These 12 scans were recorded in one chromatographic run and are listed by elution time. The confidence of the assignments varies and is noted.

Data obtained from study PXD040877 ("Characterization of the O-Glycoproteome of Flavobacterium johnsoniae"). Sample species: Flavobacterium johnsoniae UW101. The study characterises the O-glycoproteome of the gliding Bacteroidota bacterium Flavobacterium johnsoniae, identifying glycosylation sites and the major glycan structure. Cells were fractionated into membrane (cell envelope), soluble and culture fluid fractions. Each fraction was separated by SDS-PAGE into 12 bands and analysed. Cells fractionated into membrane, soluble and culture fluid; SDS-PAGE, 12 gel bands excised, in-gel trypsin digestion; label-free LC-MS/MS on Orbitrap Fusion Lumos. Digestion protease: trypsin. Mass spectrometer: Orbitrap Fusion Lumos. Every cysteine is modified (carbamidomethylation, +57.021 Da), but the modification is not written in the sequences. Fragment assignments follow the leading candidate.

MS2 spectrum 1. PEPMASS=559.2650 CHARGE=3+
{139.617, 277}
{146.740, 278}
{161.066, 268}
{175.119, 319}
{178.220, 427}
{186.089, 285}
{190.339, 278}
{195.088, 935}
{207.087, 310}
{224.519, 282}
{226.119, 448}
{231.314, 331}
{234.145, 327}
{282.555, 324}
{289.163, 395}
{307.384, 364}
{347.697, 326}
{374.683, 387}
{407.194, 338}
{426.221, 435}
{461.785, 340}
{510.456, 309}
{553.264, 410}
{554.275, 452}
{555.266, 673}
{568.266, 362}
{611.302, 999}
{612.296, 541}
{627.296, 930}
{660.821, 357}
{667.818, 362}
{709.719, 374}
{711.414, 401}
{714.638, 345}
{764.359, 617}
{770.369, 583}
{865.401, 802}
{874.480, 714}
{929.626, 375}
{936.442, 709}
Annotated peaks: y1 175.119 | int GQ 186.089 | b2 195.088 | y2 289.163 | y3 426.221 | prec-H2O^3 553.264 | y4 554.275 | b6 555.266 | y5 611.302 | b7 612.296 | y13^2 667.818 | y6 764.359 | y7 865.401 | y8 936.442
Call: HGFGGVGQATH(ox)GQHNR
Assignment confidence: more likely than not
Next best: -

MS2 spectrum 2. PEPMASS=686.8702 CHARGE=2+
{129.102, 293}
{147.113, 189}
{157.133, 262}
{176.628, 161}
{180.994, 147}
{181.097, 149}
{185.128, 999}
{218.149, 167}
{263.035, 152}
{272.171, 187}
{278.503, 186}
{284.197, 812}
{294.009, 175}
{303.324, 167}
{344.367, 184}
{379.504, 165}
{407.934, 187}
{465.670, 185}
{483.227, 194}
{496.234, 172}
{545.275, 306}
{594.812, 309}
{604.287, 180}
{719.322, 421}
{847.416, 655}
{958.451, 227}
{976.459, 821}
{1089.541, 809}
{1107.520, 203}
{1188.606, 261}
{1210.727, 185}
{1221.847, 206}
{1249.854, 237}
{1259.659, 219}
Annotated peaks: y1-H2O 129.102 | y1 147.113 | a2 157.133 | b2 185.128 | y2 218.149 | b3 284.197 | y9^2 545.275 | y10^2 594.812 | y5 604.287 | y6 719.322 | y7 847.416 | y8-H2O 958.451 | y8 976.459 | y9 1089.541 | y10 1188.606 | y11 1259.659
Call: IAVIEKDNE(me)EAK
Assignment confidence: about even
Next best: IAVIEKDNEE(me)AK (about even)
The doubt is over which residue is modified.

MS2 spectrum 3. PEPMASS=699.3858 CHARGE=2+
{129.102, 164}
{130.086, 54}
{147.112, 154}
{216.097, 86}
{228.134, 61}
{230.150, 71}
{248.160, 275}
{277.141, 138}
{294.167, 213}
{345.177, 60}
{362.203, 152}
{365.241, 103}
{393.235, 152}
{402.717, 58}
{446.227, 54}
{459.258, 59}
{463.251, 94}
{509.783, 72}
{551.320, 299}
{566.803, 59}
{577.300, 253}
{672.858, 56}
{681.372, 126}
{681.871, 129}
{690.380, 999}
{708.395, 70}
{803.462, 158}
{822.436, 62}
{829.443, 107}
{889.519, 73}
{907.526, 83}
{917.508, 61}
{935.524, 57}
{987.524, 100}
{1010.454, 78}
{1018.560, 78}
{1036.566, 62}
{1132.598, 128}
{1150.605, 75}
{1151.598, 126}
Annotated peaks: y1-H2O 129.102 | y1-NH3 130.086 | y1 147.112 | int TN 216.097 | int IN 228.134 | y2-H2O 230.150 | y2 248.160 | b2-NH3 277.141 | b2 294.167 | y3-NH3 345.177 | y3 362.203 | a3 365.241 | b3 393.235 | b6-H2O^2 402.717 | y4-NH3 446.227 | b7-H2O^2 459.258 | y4 463.251 | b8-H2O^2 509.783 | b9-H2O^2 566.803 | b4-H2O 577.300 | y6 690.380 | b5 708.395 | y7 803.462 | b6 822.436 | a7 907.526 | b7-H2O 917.508 | b7 935.524 | y8-H2O 987.524 | b8-H2O 1018.560 | b8 1036.566 | b9-H2O 1132.598 | b9 1150.605
Call: HRVW(ox)INLTNTK
Assignment confidence: more likely than not
Next best: -

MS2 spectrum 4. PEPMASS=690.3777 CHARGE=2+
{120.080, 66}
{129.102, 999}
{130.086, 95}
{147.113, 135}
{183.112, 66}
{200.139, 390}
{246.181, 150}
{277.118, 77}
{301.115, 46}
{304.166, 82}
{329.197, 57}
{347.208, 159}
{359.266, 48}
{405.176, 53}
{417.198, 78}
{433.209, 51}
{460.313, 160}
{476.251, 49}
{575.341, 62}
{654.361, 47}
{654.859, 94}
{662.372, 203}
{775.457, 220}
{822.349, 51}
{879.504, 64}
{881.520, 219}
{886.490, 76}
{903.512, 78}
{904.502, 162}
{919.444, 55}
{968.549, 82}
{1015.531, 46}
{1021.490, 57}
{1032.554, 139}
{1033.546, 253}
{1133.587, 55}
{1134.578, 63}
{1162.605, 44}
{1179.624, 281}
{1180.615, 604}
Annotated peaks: immonium F 120.080 | y1-H2O 129.102 | y1-NH3 130.086 | y1 147.113 | b2-NH3 183.112 | b2 200.139 | y2 246.181 | int FE 277.118 | b3-H2O 329.197 | b3 347.208 | y3 359.266 | int LSDT 417.198 | y4 460.313 | b4 476.251 | y5 575.341 | y11^2 654.859 | y6 662.372 | y7 775.457 | y8-H2O 886.490 | y8 904.502 | y9-H2O 1015.531 | b9 1021.490 | y9 1033.546 | b10 1134.578 | y10-H2O 1162.605 | y10 1180.615
Call: AKFEQ(deam)LSDTLVK
Assignment confidence: highly likely
Next best: AKFEQLSDTLVK as its M+1 isotope (less likely)
Either deamidation, or the instrument picked a heavier isotope.

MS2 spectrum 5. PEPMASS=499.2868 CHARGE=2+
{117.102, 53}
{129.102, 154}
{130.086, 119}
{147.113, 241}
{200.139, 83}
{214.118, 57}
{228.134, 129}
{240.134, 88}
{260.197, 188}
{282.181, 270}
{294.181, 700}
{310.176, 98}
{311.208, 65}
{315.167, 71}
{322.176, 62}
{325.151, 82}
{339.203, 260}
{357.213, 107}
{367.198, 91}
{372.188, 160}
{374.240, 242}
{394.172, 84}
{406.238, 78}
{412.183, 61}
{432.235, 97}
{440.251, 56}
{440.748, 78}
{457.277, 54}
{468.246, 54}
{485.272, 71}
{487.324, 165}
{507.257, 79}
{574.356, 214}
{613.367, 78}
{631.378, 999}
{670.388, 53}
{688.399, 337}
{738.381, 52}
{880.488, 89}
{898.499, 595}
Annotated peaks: y1-H2O 129.102 | y1-NH3 130.086 | y1 147.113 | int LN-CO 200.139 | int LN 228.134 | y2 260.197 | a3 282.181 | b3 310.176 | int SLN 315.167 | int N(-nh3)LGG 325.151 | a4 339.203 | y3-NH3 357.213 | b4 367.198 | int GSLN 372.188 | y3 374.240 | y9-H2O^2 440.748 | y4 487.324 | y5 574.356 | y6-H2O 613.367 | y6 631.378 | y7-H2O 670.388 | y7 688.399 | b8 738.381 | y9-H2O 880.488 | y9 898.499
Call: VN(-nh3)LGGSLNIK
Assignment confidence: about even
Next best: -

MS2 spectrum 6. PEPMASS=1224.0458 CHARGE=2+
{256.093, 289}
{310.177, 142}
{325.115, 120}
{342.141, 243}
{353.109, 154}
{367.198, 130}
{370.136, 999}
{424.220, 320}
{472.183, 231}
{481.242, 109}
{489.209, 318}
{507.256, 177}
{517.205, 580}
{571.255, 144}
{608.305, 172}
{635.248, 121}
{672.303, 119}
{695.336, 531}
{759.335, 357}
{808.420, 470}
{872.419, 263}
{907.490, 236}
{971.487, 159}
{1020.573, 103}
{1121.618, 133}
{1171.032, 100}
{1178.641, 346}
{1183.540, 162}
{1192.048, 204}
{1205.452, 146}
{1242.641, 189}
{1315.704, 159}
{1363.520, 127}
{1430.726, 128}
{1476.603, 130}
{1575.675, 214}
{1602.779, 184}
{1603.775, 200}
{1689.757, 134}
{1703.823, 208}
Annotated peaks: b2 256.093 | y2 310.177 | a3 342.141 | b3-NH3 353.109 | y3 367.198 | b3 370.136 | y4 424.220 | a4 489.209 | y5-CH4SO 507.256 | b4 517.205 | y5 571.255 | y6-CH4SO 608.305 | y6 672.303 | y7-CH4SO 695.336 | y7 759.335 | y8-CH4SO 808.420 | y8 872.419 | y9-CH4SO 907.490 | y9 971.487 | y10-CH4SO 1020.573 | y11-CH4SO 1121.618 | y12-CH4SO 1178.641 | prec-CH4SO^2 1192.048 | b10 1205.452 | y12 1242.641 | y13-CH4SO 1315.704 | b12 1363.520 | y14-CH4SO 1430.726 | b13 1476.603 | b14 1575.675 | y16-CH4SO 1602.779 | y16-CH4SO iso1 1603.775 | y17-CH4SO 1703.823
Call: (+26)-NDNFYTGDDHGTLVLSTM(ox)GGYK
Assignment confidence: highly likely
Next best: -

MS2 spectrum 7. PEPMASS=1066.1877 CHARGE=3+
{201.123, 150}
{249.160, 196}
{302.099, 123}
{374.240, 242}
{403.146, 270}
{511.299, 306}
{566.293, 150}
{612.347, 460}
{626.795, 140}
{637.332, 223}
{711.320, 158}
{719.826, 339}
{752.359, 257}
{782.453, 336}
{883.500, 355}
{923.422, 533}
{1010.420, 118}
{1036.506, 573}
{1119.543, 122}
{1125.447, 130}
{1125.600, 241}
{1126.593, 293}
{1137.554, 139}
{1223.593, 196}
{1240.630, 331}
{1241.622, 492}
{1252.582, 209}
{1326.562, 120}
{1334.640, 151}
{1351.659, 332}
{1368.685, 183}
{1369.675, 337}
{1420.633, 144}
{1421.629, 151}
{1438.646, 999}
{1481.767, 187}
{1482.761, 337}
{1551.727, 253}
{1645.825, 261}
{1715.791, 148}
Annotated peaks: b2 201.123 | int DAD 302.099 | y3 374.240 | int TDAD 403.146 | y4 511.299 | b5 566.293 | y5 612.347 | b12^2 626.795 | b6 637.332 | b14-NH3^2 711.320 | b14^2 719.826 | b7 752.359 | y7 782.453 | y8 883.500 | b9 923.422 | b10 1036.506 | b11-H2O 1119.543 | y10 1125.600 | b11 1137.554 | y11-NH3 1223.593 | y11 1240.630 | b12 1252.582 | y12-NH3 1351.659 | y12 1368.685 | b14-H2O 1420.633 | b14-NH3 1421.629 | b14 1438.646 | y13 1481.767 | y13 iso1 1482.761 | b15 1551.727
Call: ISIDHADGNLTDADIYLQDNQTGITHNLK as its M+1 isotope
Assignment confidence: about even
Next best: ISIDHADGNLTDADIYLQ(deam)DNQTGITHNLK (less likely); ISIDHADGNLTDADIYLQDN(deam)QTGITHNLK (less likely)

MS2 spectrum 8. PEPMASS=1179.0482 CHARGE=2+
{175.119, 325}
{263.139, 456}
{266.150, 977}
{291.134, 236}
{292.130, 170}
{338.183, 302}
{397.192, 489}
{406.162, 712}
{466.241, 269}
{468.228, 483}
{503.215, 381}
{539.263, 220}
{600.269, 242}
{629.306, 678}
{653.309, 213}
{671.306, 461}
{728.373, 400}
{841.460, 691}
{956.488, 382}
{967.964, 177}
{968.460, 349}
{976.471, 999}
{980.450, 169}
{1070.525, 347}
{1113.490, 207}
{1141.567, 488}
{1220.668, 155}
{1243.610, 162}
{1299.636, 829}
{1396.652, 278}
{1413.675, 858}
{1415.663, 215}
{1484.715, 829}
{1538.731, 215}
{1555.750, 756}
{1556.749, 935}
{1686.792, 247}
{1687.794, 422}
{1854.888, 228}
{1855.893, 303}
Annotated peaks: y1 175.119 | a2 263.139 | int PPA 266.150 | b2 291.134 | int YQ 292.130 | y2 338.183 | int PPAM 397.192 | b3 406.162 | y3 466.241 | int PPAMA 468.228 | b4 503.215 | int PPAMAA 539.263 | b5 600.269 | y4 629.306 | b6 671.306 | y5 728.373 | y6 841.460 | y7 956.488 | y18-NH3^2 967.964 | y18-NH3^2 iso1 968.460 | y18^2 976.471 | y8 1070.525 | y9 1141.567 | y11 1299.636 | y12-NH3 1396.652 | y12 1413.675 | y13 1484.715 | y14-NH3 1538.731 | y14 1555.750 | y14 iso1 1556.749 | y15 1686.792 | y15 iso1 1687.794 | y17 1854.888 | y17 iso1 1855.893
Call: (+26)-TYDPPAMAANGTANDIVYQYR
Assignment confidence: highly likely
Next best: -

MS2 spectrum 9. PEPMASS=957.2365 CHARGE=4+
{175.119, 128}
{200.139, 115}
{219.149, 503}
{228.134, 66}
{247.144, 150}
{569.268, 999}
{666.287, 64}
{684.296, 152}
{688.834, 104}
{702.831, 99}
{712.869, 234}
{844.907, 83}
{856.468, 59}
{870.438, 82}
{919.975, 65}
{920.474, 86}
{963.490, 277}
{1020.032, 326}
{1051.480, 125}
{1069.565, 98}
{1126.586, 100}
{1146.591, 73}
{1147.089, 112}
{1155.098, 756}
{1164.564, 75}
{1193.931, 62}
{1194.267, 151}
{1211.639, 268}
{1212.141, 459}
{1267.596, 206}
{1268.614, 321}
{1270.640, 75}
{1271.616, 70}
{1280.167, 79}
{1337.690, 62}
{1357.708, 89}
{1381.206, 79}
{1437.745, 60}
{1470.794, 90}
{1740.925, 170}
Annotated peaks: y1 175.119 | int VQ-CO 200.139 | a2 219.149 | int VQ 228.134 | b2 247.144 | y5 569.268 | y6-H2O 666.287 | y6 684.296 | b12^2 702.831 | y12^2 712.869 | b15^2 844.907 | y15^2 870.438 | y16^2 919.975 | y33^4 920.474 | y17^2 963.490 | y18^2 1020.032 | y19^2 1069.565 | y20^2 1126.586 | y21-NH3^2 1146.591 | y21-NH3^2 iso1 1147.089 | y21^2 1155.098 | y32^3 1193.931 | y32^3 iso1 1194.267 | y22^2 1211.639 | y22^2 iso1 1212.141 | b11 1267.596 | b23-H2O^2 1270.640 | y23^2 1280.167
Call: FVGDKNYELSNHLGNVLSVVTDRPLFVQN(deam)GSSYR
Assignment confidence: highly likely
Next best: -

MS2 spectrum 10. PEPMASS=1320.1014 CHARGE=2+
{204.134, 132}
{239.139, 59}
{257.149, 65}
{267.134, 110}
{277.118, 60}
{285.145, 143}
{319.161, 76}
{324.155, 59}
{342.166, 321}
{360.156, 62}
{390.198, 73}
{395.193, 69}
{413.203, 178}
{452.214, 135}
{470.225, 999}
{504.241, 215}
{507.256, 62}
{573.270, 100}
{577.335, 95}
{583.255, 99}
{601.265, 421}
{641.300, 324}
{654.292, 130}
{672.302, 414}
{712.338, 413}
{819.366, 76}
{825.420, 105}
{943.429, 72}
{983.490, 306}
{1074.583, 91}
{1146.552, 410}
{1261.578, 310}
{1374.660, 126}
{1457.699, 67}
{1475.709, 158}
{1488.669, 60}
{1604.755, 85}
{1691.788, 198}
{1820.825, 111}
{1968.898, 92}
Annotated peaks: y2 204.134 | a2 257.149 | b2-H2O 267.134 | int FE 277.118 | b2 285.145 | y3 319.161 | b3-H2O 324.155 | b3 342.166 | y4 390.198 | b4-H2O 395.193 | b4 413.203 | b5-H2O 452.214 | b5 470.225 | y5 504.241 | a6 573.270 | b6-H2O 583.255 | b6 601.265 | y6 641.300 | b7-H2O 654.292 | b7 672.302 | y7 712.338 | b8 819.366 | y8 825.420 | y10 983.490 | y11 1146.552 | y12 1261.578 | y13 1374.660 | y14-H2O 1457.699 | y14 1475.709 | y15 1604.755 | y16 1691.788 | y17 1820.825
Call: (ac)-IEGAGMAFESETIDYGTIAHNADGK
Assignment confidence: highly likely
Next best: -

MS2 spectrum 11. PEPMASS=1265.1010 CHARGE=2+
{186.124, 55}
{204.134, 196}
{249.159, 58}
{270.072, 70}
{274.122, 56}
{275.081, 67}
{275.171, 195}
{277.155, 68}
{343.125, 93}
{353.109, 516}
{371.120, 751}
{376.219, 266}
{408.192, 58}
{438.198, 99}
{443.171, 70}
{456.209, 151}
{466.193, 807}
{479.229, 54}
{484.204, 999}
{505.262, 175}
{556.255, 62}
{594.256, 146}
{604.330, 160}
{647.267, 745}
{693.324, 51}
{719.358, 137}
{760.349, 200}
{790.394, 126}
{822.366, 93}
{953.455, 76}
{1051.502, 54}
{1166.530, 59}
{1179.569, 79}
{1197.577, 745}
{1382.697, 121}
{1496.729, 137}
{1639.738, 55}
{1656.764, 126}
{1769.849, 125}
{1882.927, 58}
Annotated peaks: y2-H2O 186.124 | y2 204.134 | int LY-CO 249.159 | b3 270.072 | int LC 274.122 | int CN 275.081 | y3 275.171 | int LY 277.155 | a4 343.125 | b4-H2O 353.109 | b4 371.120 | y4 376.219 | int PFY 408.192 | a5 456.209 | b5-H2O 466.193 | int PFYA 479.229 | b5 484.204 | y5 505.262 | int PFYAD 594.256 | y6 604.330 | b6 647.267 | int PFYADV 693.324 | y7 719.358 | b7 760.349 | y8 790.394 | y9 953.455 | y11-H2O 1179.569 | y11 1197.577 | y13 1382.697 | y14 1496.729 | y15-NH3 1639.738 | y15 1656.764 | y16 1769.849 | y17 1882.927
Call: DN(-nh3)GTLYILCNGKPFYADVETAGK
Assignment confidence: more likely than not
Next best: -

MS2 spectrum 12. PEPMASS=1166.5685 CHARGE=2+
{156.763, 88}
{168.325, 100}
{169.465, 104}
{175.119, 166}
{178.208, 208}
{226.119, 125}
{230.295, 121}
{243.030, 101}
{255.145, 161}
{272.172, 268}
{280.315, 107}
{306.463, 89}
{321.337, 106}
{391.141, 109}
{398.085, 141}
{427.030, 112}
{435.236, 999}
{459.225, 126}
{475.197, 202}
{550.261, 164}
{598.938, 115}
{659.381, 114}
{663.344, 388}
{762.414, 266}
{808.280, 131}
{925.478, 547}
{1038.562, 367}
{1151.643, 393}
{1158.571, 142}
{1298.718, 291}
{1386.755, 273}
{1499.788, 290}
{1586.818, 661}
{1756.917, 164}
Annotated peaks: y1 175.119 | b2-H2O 226.119 | y2-NH3 255.145 | y2 272.172 | y3 435.236 | y4 550.261 | y5 663.344 | y6 762.414 | y7 925.478 | y8 1038.562 | y9 1151.643 | y10 1298.718 | y12 1499.788 | y13 1586.818 | y15 1756.917
Call: DKN(deam)GCGLSNSFLLYVLDYPR
Assignment confidence: highly likely
Next best: -